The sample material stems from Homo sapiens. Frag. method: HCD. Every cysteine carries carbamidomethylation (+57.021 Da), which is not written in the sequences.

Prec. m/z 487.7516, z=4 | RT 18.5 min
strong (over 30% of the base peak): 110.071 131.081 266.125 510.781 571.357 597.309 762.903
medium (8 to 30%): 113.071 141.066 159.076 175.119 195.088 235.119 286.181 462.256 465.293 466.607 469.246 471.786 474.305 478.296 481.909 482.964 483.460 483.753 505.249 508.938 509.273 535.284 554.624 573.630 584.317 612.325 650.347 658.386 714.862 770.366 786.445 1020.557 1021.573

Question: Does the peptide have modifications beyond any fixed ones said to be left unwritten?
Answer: No, there is none to report.

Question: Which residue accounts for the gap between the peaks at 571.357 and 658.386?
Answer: Here the gap is 87.029, a match for serine (S) with its residue mass of 87.032.

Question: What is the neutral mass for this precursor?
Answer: Neutral mass: 1946.977 Da; formula: (m/z − 1.00728) × 4.

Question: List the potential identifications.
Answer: GTAGHPQAAHPHQSPSLVR - very strong

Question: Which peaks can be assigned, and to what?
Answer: y1 (175.119), y4 (474.305), y5 (571.357), y5(2+) (286.181), y6 (658.386), y7 (786.445), y8(2+) (462.256), y9 (1020.557), y9(2+) (510.781), y12(2+) (650.347), y14(2+) (762.903), y14(3+) (508.938), y15(3+) (554.624), y16(3+) (573.630), y17(3+) (597.309), b2 (159.076), b2-H2O (141.066), a2 (131.081), GH internal (195.088), HP internal (235.119), HQ internal (266.125), PQAAH internal (505.249), immonium H (110.071), y14(3+) M+1 (509.273)